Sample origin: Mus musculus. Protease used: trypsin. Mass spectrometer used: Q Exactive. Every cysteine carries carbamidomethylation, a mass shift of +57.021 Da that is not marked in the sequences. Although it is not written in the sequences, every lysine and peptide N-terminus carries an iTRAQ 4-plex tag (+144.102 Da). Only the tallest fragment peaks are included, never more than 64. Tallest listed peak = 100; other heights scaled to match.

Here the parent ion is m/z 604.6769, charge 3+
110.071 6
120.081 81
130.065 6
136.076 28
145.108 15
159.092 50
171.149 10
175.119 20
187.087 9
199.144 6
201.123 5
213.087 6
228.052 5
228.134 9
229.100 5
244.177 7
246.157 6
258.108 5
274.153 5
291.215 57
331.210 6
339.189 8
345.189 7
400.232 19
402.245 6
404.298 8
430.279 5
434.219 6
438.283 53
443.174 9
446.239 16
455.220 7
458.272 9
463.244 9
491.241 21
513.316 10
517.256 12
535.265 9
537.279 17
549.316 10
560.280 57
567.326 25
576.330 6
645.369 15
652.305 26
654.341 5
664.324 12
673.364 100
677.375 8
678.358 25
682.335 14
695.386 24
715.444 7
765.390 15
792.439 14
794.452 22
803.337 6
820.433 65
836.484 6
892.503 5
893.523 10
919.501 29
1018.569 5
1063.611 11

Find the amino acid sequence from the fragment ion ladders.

Given a precursor m/z of 604.6769 and a charge of 3+, the neutral mass equals 1811.009 Da.

Starting from water plus a proton (19.018), the y series reads from the C-terminus:
y1 291.215: +272.197 = K(+144.10)
y2 438.283: +147.068 = F
y3 567.326: +129.043 = E
y4 695.386: +128.060 = Q
y5 794.452: +99.066 = V
y6 893.523: +99.071 = V
Step from the final y ion to the whole peptide (MH+): 918.49 = a gap, not read here

The b ladder begins at 1.007 (a proton) and is read from the N-terminus:
b2 331.210: +330.203 = a mass that would fit S + V, after taking off the terminal +144.10
b3 446.239: +115.029 = D
b4 560.280: +114.041 = N
b5 673.364: +113.084 = L/I
b6 820.433: +147.069 = F
b7 919.501: +99.068 = V
b8 1018.569: +99.068 = V

From these steps alone: {330.203}DNLFVVVQEFK. Any L could be I.

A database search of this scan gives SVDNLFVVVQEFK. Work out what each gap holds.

330.203 = [iTRAQ4plex]-SV (calculated 330.203)
Total: 1811.007 Da calculated, 1811.009 Da from the precursor.

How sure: 99%
Annotation:
ion	m/z
b5	673.364
imm. F	120.081
b6	820.433
y1	291.215
b4	560.280
y2	438.283
b7	919.501
y4-NH3	678.358
y3	567.326
y4	695.386
y5	794.452
b3	446.239
intact tag	145.108
a5	645.369
a6	792.439
y3-H2O	549.316
int VV-CO	171.149
y6	893.523
int NL	228.134
y4-H2O	677.375
y4-H2O++	339.189
int VV	199.144
b2	331.210
int QE	258.108
b8	1018.569